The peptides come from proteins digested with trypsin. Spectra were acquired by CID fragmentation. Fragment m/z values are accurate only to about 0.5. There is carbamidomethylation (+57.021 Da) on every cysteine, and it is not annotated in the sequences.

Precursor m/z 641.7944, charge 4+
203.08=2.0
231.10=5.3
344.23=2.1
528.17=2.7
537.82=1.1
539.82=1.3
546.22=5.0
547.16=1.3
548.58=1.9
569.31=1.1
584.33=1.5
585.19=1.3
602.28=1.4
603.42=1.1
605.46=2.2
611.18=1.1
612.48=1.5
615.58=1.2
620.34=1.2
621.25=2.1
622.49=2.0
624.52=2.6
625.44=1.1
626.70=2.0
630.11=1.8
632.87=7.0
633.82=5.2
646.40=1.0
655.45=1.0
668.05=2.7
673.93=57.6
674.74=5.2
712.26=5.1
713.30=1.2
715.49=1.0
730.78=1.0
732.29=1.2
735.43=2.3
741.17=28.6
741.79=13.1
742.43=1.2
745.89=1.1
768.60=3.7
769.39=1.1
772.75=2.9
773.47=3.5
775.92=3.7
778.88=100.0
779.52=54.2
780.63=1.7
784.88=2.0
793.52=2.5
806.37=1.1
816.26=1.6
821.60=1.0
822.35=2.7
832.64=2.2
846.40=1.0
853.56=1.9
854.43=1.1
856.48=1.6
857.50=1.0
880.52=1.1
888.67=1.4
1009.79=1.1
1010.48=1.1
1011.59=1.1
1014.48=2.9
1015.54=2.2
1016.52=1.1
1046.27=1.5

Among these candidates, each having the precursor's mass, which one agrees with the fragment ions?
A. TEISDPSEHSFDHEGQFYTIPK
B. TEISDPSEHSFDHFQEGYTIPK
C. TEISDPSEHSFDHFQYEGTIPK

Answer: A, TEISDPSEHSFDHEGQFYTIPK.

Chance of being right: 0.99
Peak labels:
y20^3 778.88
y19^3 or y12^2 741.17
b2 231.10
b5 546.22
y13-H2O^2 775.92
b5-H2O 528.17
b3 344.23
y5 621.25
y13^2 784.88
b5 M+1 547.16